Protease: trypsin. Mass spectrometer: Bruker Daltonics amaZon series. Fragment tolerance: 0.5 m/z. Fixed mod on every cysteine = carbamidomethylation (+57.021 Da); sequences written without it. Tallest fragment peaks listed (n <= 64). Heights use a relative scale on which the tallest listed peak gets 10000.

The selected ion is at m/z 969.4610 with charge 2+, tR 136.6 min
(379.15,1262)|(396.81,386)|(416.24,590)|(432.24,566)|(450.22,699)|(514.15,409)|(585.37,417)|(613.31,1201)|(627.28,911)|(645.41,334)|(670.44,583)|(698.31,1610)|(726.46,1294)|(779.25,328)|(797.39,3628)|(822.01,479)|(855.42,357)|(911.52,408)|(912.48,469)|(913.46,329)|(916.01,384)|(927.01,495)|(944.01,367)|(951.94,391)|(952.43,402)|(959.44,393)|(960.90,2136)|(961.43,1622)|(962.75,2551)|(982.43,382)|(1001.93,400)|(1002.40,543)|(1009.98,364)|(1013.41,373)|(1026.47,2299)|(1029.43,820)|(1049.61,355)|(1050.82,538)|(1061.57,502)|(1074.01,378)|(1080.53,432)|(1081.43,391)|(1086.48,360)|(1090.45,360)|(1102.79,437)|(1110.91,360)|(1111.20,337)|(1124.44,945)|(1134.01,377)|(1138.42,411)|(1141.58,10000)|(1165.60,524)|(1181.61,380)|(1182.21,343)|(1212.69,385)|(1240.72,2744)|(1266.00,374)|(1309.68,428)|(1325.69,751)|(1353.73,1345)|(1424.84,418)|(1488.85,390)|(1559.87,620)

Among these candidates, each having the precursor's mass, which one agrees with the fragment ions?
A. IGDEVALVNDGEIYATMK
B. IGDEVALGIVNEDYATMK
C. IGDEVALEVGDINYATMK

A.

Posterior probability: 99%
Ion assignments: 379.15 [y3] | 432.24 [y4-H2O] | 450.22 [y4] | 585.37 [b6] | 613.31 [y5] | 670.44 [a7] | 698.31 [b7] | 726.46 [y6] | 797.39 [b8] | 855.42 [y7] | 911.52 [b9] | 912.48 [y8] | 913.46 [y8 iso1] | 961.43 [parent-NH3++] | 1026.47 [b10] | 1124.44 [y10-NH3] | 1141.58 [y10] | 1212.69 [b12] | 1240.72 [y11] | 1325.69 [b13] | 1353.73 [y12] | 1424.84 [y13] | 1488.85 [b14] | 1559.87 [b15]